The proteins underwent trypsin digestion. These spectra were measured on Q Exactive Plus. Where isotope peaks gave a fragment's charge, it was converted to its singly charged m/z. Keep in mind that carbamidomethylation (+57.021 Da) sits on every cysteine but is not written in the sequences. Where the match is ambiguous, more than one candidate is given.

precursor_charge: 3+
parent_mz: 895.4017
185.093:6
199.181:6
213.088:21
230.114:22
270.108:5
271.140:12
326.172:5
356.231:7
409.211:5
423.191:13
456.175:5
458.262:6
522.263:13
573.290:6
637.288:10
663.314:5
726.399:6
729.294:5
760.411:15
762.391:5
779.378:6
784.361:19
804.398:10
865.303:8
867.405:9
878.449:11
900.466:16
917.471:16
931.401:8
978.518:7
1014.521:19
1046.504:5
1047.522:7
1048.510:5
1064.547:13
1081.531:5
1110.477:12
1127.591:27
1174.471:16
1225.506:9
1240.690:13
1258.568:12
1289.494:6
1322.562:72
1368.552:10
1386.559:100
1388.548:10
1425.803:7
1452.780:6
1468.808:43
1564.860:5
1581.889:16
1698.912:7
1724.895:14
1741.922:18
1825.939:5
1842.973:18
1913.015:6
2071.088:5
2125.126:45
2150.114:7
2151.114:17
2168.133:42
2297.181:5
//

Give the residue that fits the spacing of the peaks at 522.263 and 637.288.
The spacing comes out at 115.025. That corresponds to aspartate (D), residue mass 115.027.

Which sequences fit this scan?
VGNIFSADLFYAPDGGEM[Oxidation]FDVM[Oxidation]EK
Estimated confidence: almost certain
Other possibilities: n/a

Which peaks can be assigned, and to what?
270.108 internal-PDG, 271.140 b3, 423.191 y3, 456.175 internal-PDGGE, 458.262 y4-CH4SO, 522.263 y4, 573.290 y5-CH4SO, 637.288 y5, 729.294 y13^2, 784.361 y6, 804.398 b8, 917.471 b9, 931.401 y7, 1047.522 b10-NH3, 1064.547 b10, 1110.477 y10-CH4SO, 1174.471 y10, 1225.506 y11-CH4SO, 1289.494 y11, 1322.562 y12-CH4SO, 1368.552 y12-H2O, 1386.559 y12